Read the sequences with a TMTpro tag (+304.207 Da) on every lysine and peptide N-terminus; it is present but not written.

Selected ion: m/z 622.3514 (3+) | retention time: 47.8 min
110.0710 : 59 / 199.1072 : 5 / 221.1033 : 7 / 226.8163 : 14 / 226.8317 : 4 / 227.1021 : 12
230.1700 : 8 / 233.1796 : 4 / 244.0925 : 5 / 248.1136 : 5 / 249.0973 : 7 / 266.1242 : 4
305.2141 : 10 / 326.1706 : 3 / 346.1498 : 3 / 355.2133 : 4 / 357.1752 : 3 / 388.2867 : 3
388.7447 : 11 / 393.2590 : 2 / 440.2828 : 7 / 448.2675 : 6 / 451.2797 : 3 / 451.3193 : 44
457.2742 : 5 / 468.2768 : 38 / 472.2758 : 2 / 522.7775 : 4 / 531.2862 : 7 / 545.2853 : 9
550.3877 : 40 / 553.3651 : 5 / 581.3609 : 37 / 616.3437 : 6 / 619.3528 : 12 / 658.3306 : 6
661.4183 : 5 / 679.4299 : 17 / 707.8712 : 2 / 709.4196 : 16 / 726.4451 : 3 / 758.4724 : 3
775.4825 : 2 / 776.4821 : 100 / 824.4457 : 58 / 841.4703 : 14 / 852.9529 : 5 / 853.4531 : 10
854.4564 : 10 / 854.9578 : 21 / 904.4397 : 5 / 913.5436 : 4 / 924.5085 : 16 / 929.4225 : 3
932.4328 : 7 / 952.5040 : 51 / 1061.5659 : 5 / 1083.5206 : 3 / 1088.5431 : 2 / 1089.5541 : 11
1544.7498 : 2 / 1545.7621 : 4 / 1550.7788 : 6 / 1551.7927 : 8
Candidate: YIQDQHPEVK
Assignment confidence: almost certain, 99%
Matched intensity: 75%
Bond coverage: 9 of 9
Peak annotations: 110.0710 [imm. H], 199.1072 [int PE-CO], 227.1021 [int PE], 244.0925 [int QD], 266.1242 [int QH], 305.2141 [tag ion], 326.1706 [int PEV], 357.1752 [int IQD], 388.7447 [y4(2+)], 440.2828 [a1], 448.2675 [y5-H2O(2+)], 451.3193 [y1], 457.2742 [y5(2+)], 468.2768 [b1], 545.2853 [b6(2+)], 550.3877 [y2], 553.3651 [a2], 581.3609 [b2], 616.3437 [parent-H2O(3+)], 658.3306 [b8(2+)], 661.4183 [y3-H2O], 679.4299 [y3], 707.8712 [b9(2+)], 709.4196 [b3], 758.4724 [y4-H2O], 776.4821 [y4], 824.4457 [b4], 913.5436 [y5], 924.5085 [a5], 952.5040 [b5], 1061.5659 [a6], 1089.5541 [b6]

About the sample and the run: Proteolytic enzyme: trypsin. These spectra were measured on Orbitrap Fusion Lumos.